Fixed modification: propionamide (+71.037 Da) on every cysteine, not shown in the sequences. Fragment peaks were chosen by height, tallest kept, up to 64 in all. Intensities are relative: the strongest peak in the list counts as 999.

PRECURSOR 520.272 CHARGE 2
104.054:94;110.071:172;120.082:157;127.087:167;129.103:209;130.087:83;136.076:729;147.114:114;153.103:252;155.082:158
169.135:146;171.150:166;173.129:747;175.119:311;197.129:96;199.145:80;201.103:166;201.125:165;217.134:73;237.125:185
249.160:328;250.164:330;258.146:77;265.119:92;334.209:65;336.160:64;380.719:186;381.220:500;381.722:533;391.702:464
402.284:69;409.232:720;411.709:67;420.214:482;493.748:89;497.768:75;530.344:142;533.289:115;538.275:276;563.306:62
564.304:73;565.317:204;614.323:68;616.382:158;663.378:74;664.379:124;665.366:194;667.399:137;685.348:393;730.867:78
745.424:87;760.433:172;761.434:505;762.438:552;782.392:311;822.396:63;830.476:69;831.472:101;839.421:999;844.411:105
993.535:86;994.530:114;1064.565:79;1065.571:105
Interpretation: SLGPFEPHR (confident)
Theoretical neutral mass: 1038.5247 Da | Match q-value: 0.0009 | Observed mass: 1038.529 Da | Order not fixed by the main ion series: S1-L2, P7-H8
Identified fragments: 110.07 immonium H | 120.08 immonium F | 173.13 a2 | 175.12 y1 | 201.13 b2 | 258.15 b3 | 391.70 y6^2 | 409.23 y3 | 420.21 y7^2 | 538.28 y4 | 685.35 y5 | 782.39 y6 | 822.40 y7-17 | 839.42 y7

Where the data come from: The sample analysed here came from Desulfofundulus sp. TPOSR. Sample details: strain: TPOSR (DSM 110707); genome: GCF_011393055.1; material: cells; treatment: lactate (20 mM) as electron donor; time: mid-exponential phase. The proteins underwent trypsin digestion. Instrument: Orbitrap Exploris 480, HCD.